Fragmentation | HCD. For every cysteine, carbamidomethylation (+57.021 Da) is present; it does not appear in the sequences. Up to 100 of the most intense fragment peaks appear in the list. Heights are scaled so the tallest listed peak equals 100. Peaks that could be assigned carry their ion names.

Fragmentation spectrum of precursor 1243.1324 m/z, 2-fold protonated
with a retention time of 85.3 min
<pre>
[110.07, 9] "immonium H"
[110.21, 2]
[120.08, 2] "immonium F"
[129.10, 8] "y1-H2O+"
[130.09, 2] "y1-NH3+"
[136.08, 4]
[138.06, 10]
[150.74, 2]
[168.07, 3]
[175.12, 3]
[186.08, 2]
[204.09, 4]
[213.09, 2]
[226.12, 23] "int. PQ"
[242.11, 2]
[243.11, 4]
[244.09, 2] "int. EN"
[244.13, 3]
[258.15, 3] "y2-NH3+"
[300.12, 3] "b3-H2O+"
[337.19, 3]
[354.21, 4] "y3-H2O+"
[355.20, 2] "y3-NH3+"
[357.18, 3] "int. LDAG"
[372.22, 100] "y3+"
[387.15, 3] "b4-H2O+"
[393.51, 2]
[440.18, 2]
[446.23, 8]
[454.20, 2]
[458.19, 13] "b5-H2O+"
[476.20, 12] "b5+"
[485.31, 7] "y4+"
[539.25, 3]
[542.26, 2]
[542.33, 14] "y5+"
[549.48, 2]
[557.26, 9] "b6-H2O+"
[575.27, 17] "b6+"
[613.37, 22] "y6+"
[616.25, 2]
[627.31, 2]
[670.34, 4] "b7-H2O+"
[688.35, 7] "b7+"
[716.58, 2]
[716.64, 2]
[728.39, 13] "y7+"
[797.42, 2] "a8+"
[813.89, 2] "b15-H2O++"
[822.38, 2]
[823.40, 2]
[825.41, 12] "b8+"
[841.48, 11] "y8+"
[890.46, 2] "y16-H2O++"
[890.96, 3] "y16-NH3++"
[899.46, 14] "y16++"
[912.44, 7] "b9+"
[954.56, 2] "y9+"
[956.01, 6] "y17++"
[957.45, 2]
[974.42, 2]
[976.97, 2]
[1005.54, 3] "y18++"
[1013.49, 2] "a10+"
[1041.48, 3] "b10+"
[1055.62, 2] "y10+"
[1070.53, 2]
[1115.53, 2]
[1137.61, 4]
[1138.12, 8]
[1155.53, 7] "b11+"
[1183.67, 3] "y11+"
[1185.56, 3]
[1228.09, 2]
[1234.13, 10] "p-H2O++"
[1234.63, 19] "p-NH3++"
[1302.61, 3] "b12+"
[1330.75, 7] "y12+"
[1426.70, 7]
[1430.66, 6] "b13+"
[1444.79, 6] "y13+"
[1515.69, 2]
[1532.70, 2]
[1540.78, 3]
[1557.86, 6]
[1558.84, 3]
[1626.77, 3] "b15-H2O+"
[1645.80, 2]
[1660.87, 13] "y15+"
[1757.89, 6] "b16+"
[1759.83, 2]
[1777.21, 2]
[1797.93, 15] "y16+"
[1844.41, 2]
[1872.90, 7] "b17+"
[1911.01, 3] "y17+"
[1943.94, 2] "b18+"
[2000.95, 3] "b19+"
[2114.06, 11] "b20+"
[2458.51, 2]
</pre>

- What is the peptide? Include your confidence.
  DTTSAVIHSENFQTLLDAGLPQK
ID confidence: 99%

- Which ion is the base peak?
  The peak at m/z 372.22 belongs to y3+, i.e. the last 3 residues (PQK), charge 1+.